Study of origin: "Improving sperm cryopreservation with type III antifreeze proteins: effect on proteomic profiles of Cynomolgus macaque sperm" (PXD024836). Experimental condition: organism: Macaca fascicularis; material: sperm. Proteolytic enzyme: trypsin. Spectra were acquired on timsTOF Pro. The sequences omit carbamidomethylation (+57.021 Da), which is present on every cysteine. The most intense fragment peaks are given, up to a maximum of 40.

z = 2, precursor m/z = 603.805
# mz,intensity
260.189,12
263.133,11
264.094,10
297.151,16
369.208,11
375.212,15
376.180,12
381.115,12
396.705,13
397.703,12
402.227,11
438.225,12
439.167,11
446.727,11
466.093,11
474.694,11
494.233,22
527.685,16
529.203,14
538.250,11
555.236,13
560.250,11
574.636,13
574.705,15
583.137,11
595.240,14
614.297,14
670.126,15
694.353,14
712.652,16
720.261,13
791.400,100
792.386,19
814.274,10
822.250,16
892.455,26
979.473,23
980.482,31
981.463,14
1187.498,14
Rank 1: LNSTPTVTSMR
Match confidence: 0.99
Modified residues: none | Theoretical neutral mass: 1205.6074 Da | Share of listed intensity explained: 38% | Bond coverage: 6 of 10 | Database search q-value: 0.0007 | Neutral mass: 1205.595 Da | Residues whose order the peaks leave open: L1-N2, T8-R11
Fragment assignments: 791.400 = y7, 892.455 = y8, 979.473 = y9, 494.233 = y4, 297.151 = b3-H2O, 614.297 = b6, 694.353 = y6, 438.225 = y8-NH3++, 446.727 = y8++, 538.250 = y10-H2O++